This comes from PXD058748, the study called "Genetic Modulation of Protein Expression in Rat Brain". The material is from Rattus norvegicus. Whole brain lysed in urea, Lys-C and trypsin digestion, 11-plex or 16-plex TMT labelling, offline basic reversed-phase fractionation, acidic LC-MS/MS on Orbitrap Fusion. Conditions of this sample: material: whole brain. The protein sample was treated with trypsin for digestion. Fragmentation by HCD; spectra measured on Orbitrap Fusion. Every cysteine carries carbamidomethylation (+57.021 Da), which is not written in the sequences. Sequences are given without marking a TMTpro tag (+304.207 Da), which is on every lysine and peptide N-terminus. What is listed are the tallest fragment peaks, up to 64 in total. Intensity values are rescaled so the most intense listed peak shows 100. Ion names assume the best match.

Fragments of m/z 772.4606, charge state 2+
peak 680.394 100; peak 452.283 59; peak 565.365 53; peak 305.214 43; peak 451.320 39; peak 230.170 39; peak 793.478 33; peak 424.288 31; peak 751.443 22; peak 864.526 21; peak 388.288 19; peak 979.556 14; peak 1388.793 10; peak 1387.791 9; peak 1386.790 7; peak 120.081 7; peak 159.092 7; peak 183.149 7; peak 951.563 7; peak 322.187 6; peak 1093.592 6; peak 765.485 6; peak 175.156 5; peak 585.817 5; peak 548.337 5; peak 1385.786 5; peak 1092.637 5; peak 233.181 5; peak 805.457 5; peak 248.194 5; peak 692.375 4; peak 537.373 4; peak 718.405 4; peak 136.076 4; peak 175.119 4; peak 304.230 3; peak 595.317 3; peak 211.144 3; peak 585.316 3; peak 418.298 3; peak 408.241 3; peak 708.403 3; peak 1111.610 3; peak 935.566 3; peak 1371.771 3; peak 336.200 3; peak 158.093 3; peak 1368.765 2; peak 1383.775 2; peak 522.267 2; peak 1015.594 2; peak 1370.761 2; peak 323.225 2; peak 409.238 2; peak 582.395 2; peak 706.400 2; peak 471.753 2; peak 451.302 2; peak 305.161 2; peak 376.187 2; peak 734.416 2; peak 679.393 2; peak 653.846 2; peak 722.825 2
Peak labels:
- y1+, 451.32
- y3+, 751.44
- y4+, 864.53
- y6+, 1092.64
- b1+, 452.28
- b2+, 565.37
- b3+, 680.39
- b4+, 793.48
- b5+, 979.56
- b6+, 1093.59
- y2-NH3+, 548.34
- y3-NH3+, 734.42
- a1+, 424.29
- a2+, 537.37
- a4+, 765.49
- a5+, 951.56
- imm(F), 120.08
- imm(W), 159.09
- cleaved tag, 305.21
Interpretation: FLDLWNK
Est. probability: 99%
Chemical formula: C62[13C]14H116N12[15N]4O17
Calculated mass: 1542.9055 Da
Mass error: +0.7 ppm
Explained intensity: 69%
Backbone bonds with an ion: 6 of 6
Neutral mass: 1542.907 Da
Order taken from the database: none